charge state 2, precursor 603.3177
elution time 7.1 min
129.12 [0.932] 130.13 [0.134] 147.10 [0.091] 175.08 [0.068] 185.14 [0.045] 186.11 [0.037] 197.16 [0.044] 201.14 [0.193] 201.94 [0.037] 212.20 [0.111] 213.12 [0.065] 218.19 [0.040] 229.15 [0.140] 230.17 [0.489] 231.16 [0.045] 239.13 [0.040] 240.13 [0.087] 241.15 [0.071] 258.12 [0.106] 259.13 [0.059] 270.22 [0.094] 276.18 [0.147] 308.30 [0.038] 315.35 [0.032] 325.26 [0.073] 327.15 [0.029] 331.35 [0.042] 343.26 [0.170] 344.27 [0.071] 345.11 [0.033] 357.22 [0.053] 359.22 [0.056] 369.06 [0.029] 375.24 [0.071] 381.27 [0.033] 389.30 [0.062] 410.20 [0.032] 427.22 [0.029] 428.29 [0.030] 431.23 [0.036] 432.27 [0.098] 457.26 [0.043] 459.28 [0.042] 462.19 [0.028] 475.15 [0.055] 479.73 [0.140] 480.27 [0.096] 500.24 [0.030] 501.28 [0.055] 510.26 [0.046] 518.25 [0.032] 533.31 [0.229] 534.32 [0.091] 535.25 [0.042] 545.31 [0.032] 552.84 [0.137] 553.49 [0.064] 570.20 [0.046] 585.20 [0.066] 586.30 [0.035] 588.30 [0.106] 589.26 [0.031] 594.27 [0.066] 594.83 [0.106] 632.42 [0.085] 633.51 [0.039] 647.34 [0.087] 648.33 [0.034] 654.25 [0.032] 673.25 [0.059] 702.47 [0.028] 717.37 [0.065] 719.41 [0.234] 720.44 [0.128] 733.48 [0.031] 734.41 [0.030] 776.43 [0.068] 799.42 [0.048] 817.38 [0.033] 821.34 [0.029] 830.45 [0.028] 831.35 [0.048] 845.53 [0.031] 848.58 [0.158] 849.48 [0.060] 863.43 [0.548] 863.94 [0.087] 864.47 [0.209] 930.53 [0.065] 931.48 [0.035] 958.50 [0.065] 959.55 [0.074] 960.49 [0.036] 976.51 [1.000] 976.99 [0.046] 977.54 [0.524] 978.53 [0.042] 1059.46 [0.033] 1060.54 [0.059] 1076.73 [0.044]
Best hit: TKLSEEEIEK
ID confidence: near certain, 99%
Molecular formula: C51H88N12O21
Cleavages seen: 9 of 9
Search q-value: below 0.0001
Ions assigned:
  129.12 y1-18
  147.10 y1
  212.20 b2-18
  230.17 b2
  258.12 y2-18
  276.18 y2
  325.26 b3-18
  343.26 b3
  389.30 y3
  432.27 y7(2+)
  479.73 y8-18(2+)
  501.28 y4-17
  518.25 y4
  552.84 y9(2+)
  647.34 y5
  648.33 y5+i
  776.43 y6
  799.42 b7-18
  817.38 b7
  863.43 y7
  930.53 b8
  931.48 b8+i
  958.50 y8-18
  976.51 y8
  1059.46 b9

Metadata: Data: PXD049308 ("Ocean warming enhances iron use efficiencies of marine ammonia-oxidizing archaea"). Species of origin: Nitrosopumilus maritimus SCM1. Recorded for this sample: strain: SCM1; material: whole cells; medium: trace metal clean medium with 1 mM ammonia. Digestion: trypsin. Instrument | Orbitrap Fusion. MS2 resolution: low (0.5 m/z tolerance).